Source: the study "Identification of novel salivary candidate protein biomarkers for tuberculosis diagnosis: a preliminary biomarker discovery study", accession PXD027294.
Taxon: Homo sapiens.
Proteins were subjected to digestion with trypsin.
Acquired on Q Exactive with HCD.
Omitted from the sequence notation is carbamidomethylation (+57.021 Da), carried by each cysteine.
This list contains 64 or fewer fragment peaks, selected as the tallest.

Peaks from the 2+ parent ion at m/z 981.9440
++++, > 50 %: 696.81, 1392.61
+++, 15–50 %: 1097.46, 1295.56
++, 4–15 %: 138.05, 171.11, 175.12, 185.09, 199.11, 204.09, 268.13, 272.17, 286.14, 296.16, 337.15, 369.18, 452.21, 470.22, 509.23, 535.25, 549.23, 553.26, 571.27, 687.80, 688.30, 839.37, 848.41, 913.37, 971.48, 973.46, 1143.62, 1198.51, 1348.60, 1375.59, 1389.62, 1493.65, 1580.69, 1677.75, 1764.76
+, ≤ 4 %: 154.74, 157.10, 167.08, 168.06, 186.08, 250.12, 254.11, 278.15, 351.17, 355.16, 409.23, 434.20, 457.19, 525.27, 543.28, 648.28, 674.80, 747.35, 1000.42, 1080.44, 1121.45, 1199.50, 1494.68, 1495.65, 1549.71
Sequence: TPSPSTPPTPSPSCCHPR - 99%
Monoisotopic mass: 1961.8724 Da
Share of listed intensity explained: 79%
Bond coverage: 13 of 17
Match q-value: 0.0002
Protein: Immunoglobulin heavy constant alpha 1 (IGHA1, P01876)
Residues: 109-126
Species: Homo sapiens
Specificity: one end was not made by the enzyme
Explained peaks: 157.10 PS-CO internal; 167.08 PS-H2O internal; 171.11 a(2); 175.12 y(1); 185.09 PS internal; 199.11 b(2); 268.13 b(3)-H2O; 272.17 y(2); 278.15 TPP-H2O internal; 286.14 b(3); 296.16 TPP internal; 369.18 PSPS internal; 409.23 y(3); 452.21 b(5)-H2O; 470.22 b(5); 543.28 a(6); 549.23 y(9)++; 553.26 b(6)-H2O; 571.27 b(6); 648.28 y(11)++; 687.80 y(12)-H2O++; 688.30 y(12)-NH3++; 696.81 y(12)++; 839.37 y(15)++; 848.41 b(9)-H2O; 913.37 y(7); 1000.42 y(8); 1080.44 y(9)-NH3; 1097.46 y(9); 1198.51 y(10); 1295.56 y(11); 1375.59 y(12)-NH3; 1392.61 y(12); 1493.65 y(13); 1580.69 y(14); 1677.75 y(15); 1764.76 y(16)